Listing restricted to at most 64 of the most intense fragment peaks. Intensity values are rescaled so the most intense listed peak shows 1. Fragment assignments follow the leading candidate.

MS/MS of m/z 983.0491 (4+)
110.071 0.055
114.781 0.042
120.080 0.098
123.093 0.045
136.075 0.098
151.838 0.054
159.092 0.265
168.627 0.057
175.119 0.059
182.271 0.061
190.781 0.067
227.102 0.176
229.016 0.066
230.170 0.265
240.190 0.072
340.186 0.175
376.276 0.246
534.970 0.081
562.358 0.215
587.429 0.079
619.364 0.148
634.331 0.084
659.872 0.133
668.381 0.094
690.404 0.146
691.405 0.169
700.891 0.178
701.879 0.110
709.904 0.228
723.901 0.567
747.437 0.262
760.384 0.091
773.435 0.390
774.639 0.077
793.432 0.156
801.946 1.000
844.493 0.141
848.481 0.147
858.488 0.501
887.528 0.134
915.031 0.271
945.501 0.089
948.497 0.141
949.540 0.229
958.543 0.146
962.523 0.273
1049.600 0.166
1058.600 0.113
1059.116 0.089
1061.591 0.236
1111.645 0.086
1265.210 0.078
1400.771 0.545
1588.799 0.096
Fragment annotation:
| m/z | ion |
|---|---|
| 376.276 | y1 +K(tmt) |
| 562.358 | y2 +W |
| 747.437 | y4 +GQ |
| 848.481 | y5 +T |
| 962.523 | y6 +N |
| 1061.591 | y7 +V |
| 1400.771 | y10 +PEL |
| 700.891 | y10²⁺ |
| 587.429 | b1 +(tmt)-K(tmt) |
| 659.872 | b8²⁺ |
| 723.901 | b9²⁺ +Q |
| 773.435 | b10²⁺ +V |
| 801.946 | b11²⁺ +G |
| 858.488 | b12²⁺ +I |
| 915.031 | b13²⁺ +L |
| 958.543 | b14²⁺ +S |
| 1058.600 | b16²⁺ +LS |
| 1265.210 | b19²⁺ +WNI |
| 945.501 | y6-NH3 |
| 793.432 | b11-NH3²⁺ |
| 949.540 | b14-H2O²⁺ |
| 1049.600 | b16-H2O²⁺ |
| 227.102 | PE internal |
| 340.186 | IPE internal |
| 159.092 | Imm-W |
| 230.170 | cleaved tag |
Best hit: (tmt)-K(tmt)DSLSSQNQVGILSLSWNIPELVNTGQWK(tmt), 99%
Modified residues: a TMT 6/10/11-plex tag on the N-terminus, a TMT 6/10/11-plex tag on K1 and a TMT 6/10/11-plex tag on K29 | Precursor mass error: +0.2 ppm | Bond coverage: 16 of 28 | Protein: Complement C3 (C3, A0ABI8ASK7) | Residues: 177-205 | Organism: Felis catus | Precursor neutral mass: 3928.167 Da | Order not fixed by the main ion series: D2-N8, L15-S16, W17-I19, P20-L22, G26-Q27

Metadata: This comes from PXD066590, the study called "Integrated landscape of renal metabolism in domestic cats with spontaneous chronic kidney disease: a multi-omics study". The biological material was derived from Felis catus. Recorded for this sample: material: kidney medulla. The sample was digested using trypsin. The experiment used Orbitrap Fusion Lumos as its mass spectrometer.